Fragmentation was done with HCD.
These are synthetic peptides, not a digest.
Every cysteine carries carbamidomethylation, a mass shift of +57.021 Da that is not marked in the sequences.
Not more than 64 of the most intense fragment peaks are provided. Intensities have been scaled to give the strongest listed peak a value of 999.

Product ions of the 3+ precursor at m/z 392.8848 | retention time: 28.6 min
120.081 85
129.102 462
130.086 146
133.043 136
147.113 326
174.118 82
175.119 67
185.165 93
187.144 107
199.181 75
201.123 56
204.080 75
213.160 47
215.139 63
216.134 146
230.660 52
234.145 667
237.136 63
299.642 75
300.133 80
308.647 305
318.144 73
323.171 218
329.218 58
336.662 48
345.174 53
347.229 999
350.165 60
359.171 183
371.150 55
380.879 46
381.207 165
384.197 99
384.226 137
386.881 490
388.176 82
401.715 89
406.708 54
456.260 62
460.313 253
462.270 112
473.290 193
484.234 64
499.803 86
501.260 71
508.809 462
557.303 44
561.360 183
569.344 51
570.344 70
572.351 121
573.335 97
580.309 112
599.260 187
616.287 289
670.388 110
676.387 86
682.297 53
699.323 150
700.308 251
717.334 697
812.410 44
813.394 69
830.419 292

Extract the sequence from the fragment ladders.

The neutral mass of the precursor (m/z 392.8848, 3+) is 1175.633 Da.

Here is the y series, read from the C-terminus and starting from water plus a proton (19.018):
y1 147.113: +128.095 = K
y2 234.145: +87.032 = S
y3 347.229: +113.084 = L/I
y4 460.313: +113.084 = L/I
y5 561.360: +101.047 = T
y6 676.387: +115.027 = D
Final y -> MH+: 500.25 = a gap, left open

Series: b; read from: N-terminus; start: a proton (1.007):
b? 388.176: +387.169 = a gap, left open
b? 501.260: +113.084 = L/I
b? 616.287: +115.027 = D
b? 717.334: +101.047 = T
b? 830.419: +113.085 = L/I
From the final b ion to the full peptide (MH+, water subtracted): 328.21 = a gap, left open

Sequence with mass gaps: (387.169 Da)LDTLLSK. Any L could be I.

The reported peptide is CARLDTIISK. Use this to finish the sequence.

Gap 387.169 -> C(+57.02)AR (387.169)
The whole peptide comes to 1175.633 Da, against 1175.633 measured.

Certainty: confident
Fragment ions:
- 347.229: y3
- 717.334: b6
- 234.145: y2
- 386.881: prec-H2O 3+
- 508.809: y9 2+
- 129.102: y1-H2O
- 147.113: y1
- 308.647: b5 2+
- 830.419: b7
- 616.287: b5
- 460.313: y4
- 700.308: b6-NH3
- 473.290: y8 2+
- 599.260: b5-NH3
- 359.171: b6 2+
- 561.360: y5
- 699.323: b6-H2O
- 216.134: y2-H2O
- 130.086: y1-NH3
- 133.043: a1
- 187.144: internal TI-CO
- 676.387: y6
- 499.803: y9-H2O 2+
- 174.118: y3 2+
- 388.176: b3
- 300.133: b5-NH3 2+
- 299.642: b5-H2O 2+
- 204.080: a2
- 501.260: b4
- 813.394: b7-NH3
- 484.234: b4-NH3
- 215.139: internal TI
- 456.260: internal ARLD
- 350.165: b6-H2O 2+
- 329.218: y3-H2O
- 201.123: internal IS
- 371.150: b3-NH3
- 406.708: b7-H2O 2+
- 230.660: y4 2+
- 812.410: b7-H2O